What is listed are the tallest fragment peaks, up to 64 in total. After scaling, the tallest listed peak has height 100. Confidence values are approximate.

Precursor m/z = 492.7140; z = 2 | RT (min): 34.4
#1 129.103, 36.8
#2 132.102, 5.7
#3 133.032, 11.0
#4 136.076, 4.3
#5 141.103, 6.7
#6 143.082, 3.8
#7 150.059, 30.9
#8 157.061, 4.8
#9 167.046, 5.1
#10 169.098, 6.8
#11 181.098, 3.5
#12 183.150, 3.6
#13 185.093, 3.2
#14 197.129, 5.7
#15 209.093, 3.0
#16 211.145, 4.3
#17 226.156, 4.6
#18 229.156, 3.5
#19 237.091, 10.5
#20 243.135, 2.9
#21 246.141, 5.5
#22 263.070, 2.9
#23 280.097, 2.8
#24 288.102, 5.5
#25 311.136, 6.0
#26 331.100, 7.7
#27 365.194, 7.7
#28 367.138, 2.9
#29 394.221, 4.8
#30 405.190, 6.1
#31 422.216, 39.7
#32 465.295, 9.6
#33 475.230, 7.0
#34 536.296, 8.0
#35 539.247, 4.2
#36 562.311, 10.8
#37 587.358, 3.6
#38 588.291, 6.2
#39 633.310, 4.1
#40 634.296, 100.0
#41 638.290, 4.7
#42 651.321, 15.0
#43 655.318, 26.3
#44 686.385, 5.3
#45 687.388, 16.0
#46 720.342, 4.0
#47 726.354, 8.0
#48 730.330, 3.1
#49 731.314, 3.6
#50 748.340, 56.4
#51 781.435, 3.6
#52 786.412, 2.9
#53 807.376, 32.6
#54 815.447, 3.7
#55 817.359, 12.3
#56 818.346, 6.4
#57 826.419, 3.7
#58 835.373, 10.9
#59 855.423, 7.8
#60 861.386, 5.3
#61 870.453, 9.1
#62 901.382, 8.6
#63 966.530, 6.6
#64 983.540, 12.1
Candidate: [Gln->pyro-Glu]-QPRGPDNSM
Conf.: 99%
Modified residues: cyclisation to pyroglutamate on the N-terminus | Molecular formula: C39H61N13O15S | Bonds covered: 6 of 8 | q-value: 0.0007 | Taxon: Homo sapiens | Stretches of unproven order: Q1-P2, P5-D6
Annotated peaks:
150.059 y1
181.098 a2
209.093 b2
237.091 y2
365.194 b3
394.221 a4
405.190 b4-NH3
422.216 b4
634.296 b6
720.342 a7
730.330 b7-H2O
731.314 b7-NH3
748.340 b7
807.376 a8
817.359 b8-H2O
818.346 b8-NH3
835.373 b8

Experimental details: Taxon: Homo sapiens. The sample: material: lung tumor tissue; clinical group: non-small cell lung carcinoma; extract: MHC class I immunoprecipitation (W6/32), eluted peptides. No enzymatic digestion preceded the measurement of these peptides. The mass spectrometer was orbitrap.